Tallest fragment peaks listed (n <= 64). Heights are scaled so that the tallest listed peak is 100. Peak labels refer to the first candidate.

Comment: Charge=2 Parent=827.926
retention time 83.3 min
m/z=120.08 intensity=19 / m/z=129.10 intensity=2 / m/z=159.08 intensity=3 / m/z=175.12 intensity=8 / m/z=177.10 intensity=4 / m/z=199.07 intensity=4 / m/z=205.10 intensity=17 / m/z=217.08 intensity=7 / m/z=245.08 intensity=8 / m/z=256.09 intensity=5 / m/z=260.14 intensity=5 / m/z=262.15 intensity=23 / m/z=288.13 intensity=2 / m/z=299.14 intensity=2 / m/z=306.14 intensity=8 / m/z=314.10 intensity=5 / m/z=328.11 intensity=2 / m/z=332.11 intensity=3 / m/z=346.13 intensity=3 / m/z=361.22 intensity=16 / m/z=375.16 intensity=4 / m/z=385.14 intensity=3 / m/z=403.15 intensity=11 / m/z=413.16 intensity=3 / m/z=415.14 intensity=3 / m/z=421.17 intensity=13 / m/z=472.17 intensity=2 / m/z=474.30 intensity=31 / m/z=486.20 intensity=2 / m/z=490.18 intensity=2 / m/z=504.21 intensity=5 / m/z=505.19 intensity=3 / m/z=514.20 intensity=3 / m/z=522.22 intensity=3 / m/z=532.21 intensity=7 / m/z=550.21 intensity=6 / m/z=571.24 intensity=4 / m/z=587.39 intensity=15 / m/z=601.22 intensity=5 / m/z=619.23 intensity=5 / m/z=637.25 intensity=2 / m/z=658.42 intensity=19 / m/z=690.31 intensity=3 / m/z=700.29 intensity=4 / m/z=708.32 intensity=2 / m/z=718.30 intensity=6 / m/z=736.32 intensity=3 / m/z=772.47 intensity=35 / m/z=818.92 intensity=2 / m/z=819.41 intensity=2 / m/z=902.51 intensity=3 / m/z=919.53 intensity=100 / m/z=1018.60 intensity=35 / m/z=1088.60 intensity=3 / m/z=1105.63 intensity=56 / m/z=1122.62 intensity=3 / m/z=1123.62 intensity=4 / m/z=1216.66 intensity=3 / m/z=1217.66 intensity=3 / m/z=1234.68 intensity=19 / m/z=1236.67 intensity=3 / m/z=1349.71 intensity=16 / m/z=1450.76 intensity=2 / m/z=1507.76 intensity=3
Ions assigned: 175.12 y1 +R, 262.15 y2 +S, 361.22 y3 +V, 474.30 y4 +L, 587.39 y5 +I, 658.42 y6 +A, 772.47 y7 +N, 919.53 y8 +F, 1018.60 y9 +V, 1105.63 y10 +S, 1234.68 y11 +E, 1349.71 y12 +D, 1450.76 y13 +T, 1507.76 y14 +G, 205.10 b2 +FG, 306.14 b3 +T, 421.17 b4 +D, 550.21 b5 +E, 637.25 b6 +S, 736.32 b7 +V, 902.51 y8-NH3, 1088.60 y10-NH3, 1216.66 y11-H2O, 1217.66 y11-NH3, 288.13 b3-H2O, 532.21 b5-H2O, 619.23 b6-H2O, 718.30 b7-H2O, 177.10 a2, 522.22 a5, 708.32 a7, 818.92 prec-H2O^2+, 819.41 prec-NH3^2+, 159.08 int(GT), 199.07 int(TD-H2O), 217.08 int(TD), 245.08 int(DE), 314.10 int(DES-H2O), 328.11 int(TDE-H2O), 332.11 int(DES), 346.13 int(TDE), 120.08 F immonium
ID: FGTDESVFNAILVSR
Confidence: 99%
PTMs: none; Elemental formula: C74H115N19O24; Theoretical neutral mass: 1653.8362 Da; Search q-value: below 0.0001; Stretches of unproven order: none

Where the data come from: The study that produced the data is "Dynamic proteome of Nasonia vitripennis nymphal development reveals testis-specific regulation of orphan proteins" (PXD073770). The sample is from Nasonia vitripennis. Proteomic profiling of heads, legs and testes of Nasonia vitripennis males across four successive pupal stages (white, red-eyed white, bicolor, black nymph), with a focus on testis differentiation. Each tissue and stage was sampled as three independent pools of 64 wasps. The protease here was trypsin. What were the spectra measured on? Q Exactive HF.